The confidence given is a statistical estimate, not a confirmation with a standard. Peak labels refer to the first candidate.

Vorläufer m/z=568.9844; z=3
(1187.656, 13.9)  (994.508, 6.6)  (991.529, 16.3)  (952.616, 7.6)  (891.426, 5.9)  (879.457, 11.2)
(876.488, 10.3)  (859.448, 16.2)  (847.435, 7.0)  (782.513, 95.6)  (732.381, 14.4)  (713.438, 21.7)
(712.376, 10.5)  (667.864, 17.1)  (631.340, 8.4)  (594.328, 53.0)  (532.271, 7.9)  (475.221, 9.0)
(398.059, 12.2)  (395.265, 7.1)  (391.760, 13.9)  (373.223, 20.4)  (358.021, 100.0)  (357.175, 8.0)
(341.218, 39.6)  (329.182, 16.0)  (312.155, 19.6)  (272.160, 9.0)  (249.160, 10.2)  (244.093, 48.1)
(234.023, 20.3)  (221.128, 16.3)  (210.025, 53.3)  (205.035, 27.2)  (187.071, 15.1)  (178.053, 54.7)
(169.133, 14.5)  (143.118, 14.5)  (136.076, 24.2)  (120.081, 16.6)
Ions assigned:
341.218 → y3 +PPK
713.438 → y6 +PFK
991.529 → y8 +DY
1187.656 → y10 +PV
594.328 → y10++
667.864 → y11++ +F
272.160 → internal GIT
312.155 → internal PVD
373.223 → internal PFK
475.221 → internal PVDY
120.081 → immonium F
136.076 → immonium Y
Peptide: VGITFPVDYPFKPPK - 90%
Modifications: none | Precursor mass error: +1.6 ppm | Matched intensity: 29% | Cleavages seen: 5 of 14 | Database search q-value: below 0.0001 | Precursor neutral mass: 1703.931 Da | Residues the ladder does not order: V1-T4, P6-V7, D8-Y9, P10-K12, P13-K15

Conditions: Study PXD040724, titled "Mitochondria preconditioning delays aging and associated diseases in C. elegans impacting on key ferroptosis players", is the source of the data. Organism: Caenorhabditis elegans. Sample conditions: material: whole worms; extract: tryptic digest of worm lysate. The digest was prepared with trypsin. Data acquired on Q Exactive.